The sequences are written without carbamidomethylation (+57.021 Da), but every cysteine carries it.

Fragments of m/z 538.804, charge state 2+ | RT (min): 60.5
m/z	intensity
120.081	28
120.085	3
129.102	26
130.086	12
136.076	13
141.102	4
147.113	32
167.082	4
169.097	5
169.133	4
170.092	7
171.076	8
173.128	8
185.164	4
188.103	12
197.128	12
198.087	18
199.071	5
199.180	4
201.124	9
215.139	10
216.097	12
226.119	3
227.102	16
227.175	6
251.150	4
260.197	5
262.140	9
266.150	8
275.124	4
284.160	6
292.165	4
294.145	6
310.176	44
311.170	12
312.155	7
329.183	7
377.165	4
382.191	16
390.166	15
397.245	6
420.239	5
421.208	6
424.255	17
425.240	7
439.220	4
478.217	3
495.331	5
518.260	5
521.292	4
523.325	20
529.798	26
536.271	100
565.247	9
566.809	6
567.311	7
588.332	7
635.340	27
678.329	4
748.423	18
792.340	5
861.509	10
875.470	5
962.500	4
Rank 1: QSILVPEYK (99%)
PTMs: none
Elemental formula: C50H81N11O15
Explained intensity: 71%
Backbone bonds with an ion: 7 of 8
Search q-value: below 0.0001
Observed mass: 1075.593 Da
Order taken from the database: Q1-S2
Fragment annotation: 147.113 = y1 +K, 310.176 = y2 +Y, 439.220 = y3 +E, 536.271 = y4 +P, 635.340 = y5 +V, 748.423 = y6 +L, 861.509 = y7 +I, 216.097 = b2 +QS, 329.183 = b3 +I, 129.102 = y1-H2O, 130.086 = y1-NH3, 292.165 = y2-H2O, 421.208 = y3-H2O, 518.260 = y4-H2O, 198.087 = b2-H2O, 199.071 = b2-NH3, 311.170 = b3-H2O, 312.155 = b3-NH3, 424.255 = b4-H2O, 425.240 = b4-NH3, 523.325 = b5-H2O, 188.103 = a2, 529.798 = p-H2O++, 169.133 = VP-CO internal, 173.128 = SI-CO internal, 197.128 = VP internal, 199.180 = IL-CO internal, 201.124 = SI internal, 227.102 = PE internal, 227.175 = IL internal, 390.166 = PEY internal, 136.076 = imm. Y

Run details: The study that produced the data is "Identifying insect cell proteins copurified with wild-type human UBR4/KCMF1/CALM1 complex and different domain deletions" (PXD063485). The origin of the sample is Trichoplusia ni. Complexes overexpressed in High Five cells, purified by HisTrap and size-exclusion chromatography; in-solution urea denaturation, DTT/IAA, digestion with trypsin, LysC or AspN (semi-specific N-terminal search); Orbitrap Exploris 480. Experimental condition: strain: High Five cells; material: purified recombinant human UBR4/KCMF1/CALM1 complex with copurified insect proteins; extract: HisTrap affinity and size-exclusion purification. enzyme=trypsin. MS/MS on Orbitrap Exploris 480, fragmentation by HCD.